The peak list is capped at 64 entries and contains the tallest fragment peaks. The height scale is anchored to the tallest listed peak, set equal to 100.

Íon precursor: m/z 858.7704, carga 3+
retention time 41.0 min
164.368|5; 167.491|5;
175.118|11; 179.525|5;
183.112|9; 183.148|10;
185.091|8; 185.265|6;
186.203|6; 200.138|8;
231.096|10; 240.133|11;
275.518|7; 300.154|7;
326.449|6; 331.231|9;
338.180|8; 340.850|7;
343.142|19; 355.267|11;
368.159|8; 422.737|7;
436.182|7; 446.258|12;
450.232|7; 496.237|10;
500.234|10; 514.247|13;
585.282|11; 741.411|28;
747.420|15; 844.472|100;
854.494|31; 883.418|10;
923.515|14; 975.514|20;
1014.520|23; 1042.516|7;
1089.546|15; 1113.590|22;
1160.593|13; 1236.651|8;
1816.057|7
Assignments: 331.231 [y3+]; 446.258 [y4+]; 747.420 [y7+]; 844.472 [y8+]; 422.737 [y8++]; 975.514 [y9+]; 1089.546 [y10+]; 1160.593 [y11+]; 355.267 [b3+]; 741.411 [b7+]; 854.494 [b8+]; 1014.520 [b9+]; 1113.590 [b10+]; 185.091 [internal-PS]; 231.096 [internal-TE]; 300.154 [internal-LDA]; 343.142 [internal-NMP]; 514.247 [internal-PSTLD]; 585.282 [internal-PSTLDA]
ID: KLIDN[Deamidated]GVLC[Carbamidomethyl]VTEAANMPSTLDAIK - 0.95
Theoretical neutral mass: 2573.3081 Da
Share of listed intensity explained: 66%
Bonds covered: 12 of 23
Residues whose order the peaks leave open: K1-I3, D4-V7, T11-A13, S18-L20, A22-K24

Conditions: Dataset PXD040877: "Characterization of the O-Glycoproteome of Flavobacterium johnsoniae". Origin (species): Flavobacterium johnsoniae UW101. Sample details: strain: UW101; material: soluble fraction; extract: SDS-PAGE gel bands, trypsin digest. Proteins were cut into peptides with trypsin. What were the spectra measured on? Orbitrap Fusion Lumos.